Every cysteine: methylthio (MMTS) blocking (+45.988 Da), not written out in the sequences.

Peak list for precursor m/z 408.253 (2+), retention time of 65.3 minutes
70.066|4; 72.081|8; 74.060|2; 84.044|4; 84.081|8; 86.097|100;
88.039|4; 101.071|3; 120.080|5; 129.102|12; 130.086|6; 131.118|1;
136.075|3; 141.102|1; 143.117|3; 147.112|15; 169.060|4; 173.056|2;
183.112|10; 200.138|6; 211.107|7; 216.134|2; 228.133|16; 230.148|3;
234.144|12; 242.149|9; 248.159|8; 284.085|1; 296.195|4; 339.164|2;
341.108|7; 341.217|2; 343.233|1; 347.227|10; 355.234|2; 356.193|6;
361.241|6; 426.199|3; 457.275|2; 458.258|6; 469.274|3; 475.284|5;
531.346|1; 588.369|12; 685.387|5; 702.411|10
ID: LNIQISK
P(correct): 99%
Lower-ranked matches: none
Calculated monoisotopic mass: 814.4913 Da
Backbone bonds with an ion: 6 of 6
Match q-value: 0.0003
Order not shown by the fragments: none
Interpreted peaks:
m/z 86.097: imm(L/I)
m/z 228.133: b(2)
m/z 147.112: y(1)
m/z 129.102: y(1)-18
m/z 588.369: y(5)
m/z 234.144: y(2)
m/z 347.227: y(3)
m/z 702.411: y(6)
m/z 242.149: IQ internal
m/z 84.081: imm(K-17)
m/z 211.107: b(2)-17
m/z 130.086: y(1)-17
m/z 356.193: NIQ internal
m/z 458.258: y(4)-17
m/z 200.138: a(2)
m/z 685.387: y(6)-17
m/z 475.284: y(4)
m/z 84.044: imm(Q-17)
m/z 469.274: b(4)
m/z 101.071: imm(Q)
m/z 457.275: y(4)-18
m/z 341.217: b(3)
m/z 216.134: y(2)-18
m/z 355.234: IQI internal

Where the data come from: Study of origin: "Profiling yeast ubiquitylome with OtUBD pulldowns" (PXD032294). Source organism: Saccharomyces cerevisiae. Proteolytic enzyme: trypsin. Spectra from Q Exactive.